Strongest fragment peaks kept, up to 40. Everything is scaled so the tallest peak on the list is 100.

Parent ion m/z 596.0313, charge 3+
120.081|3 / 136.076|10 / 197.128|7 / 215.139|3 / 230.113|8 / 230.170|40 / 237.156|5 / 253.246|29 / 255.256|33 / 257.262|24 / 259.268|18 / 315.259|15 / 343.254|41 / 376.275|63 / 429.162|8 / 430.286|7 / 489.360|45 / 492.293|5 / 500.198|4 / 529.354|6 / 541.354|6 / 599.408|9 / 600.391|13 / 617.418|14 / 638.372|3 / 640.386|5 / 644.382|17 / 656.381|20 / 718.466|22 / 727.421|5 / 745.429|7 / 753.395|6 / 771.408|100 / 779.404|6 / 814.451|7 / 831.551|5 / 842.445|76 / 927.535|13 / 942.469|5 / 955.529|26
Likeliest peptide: [+229.1629]-LPTDDALLTQIK[+229.1629] (confident)
Modifications: a TMT 6/10/11-plex tag on the N-terminus and a TMT 6/10/11-plex tag on K12; Molecular formula: C75[13C]8H142N16[15N]2O24; Monoisotopic mass: 1785.0653 Da; Precursor mass error: +3.8 ppm; Cleavages seen: 10 of 11; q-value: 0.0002; Organism: Pisum sativum
Ion assignments: 376.275 is y1, 489.360 is y2, 617.418 is y3, 718.466 is y4, 831.551 is y5, 343.254 is b1, 541.354 is b3, 656.381 is b4, 771.408 is b5, 842.445 is b6, 955.529 is b7, 599.408 is y3-H2O, 600.391 is y3-NH3, 638.372 is b4-H2O, 753.395 is b5-H2O, 315.259 is a1, 814.451 is a6, 927.535 is a7, 197.128 is internal LT-H2O, 215.139 is internal LT, 230.113 is internal TQ, 429.162 is internal PTDD, 500.198 is internal PTDDA, 230.170 is whole tag

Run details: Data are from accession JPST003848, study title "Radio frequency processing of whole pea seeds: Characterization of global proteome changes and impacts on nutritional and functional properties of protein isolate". This sample is of Lathyrus oleraceus subsp. oleraceus origin. Enzyme used for proteolysis: trypsin. The mass spectrometer was Q Exactive.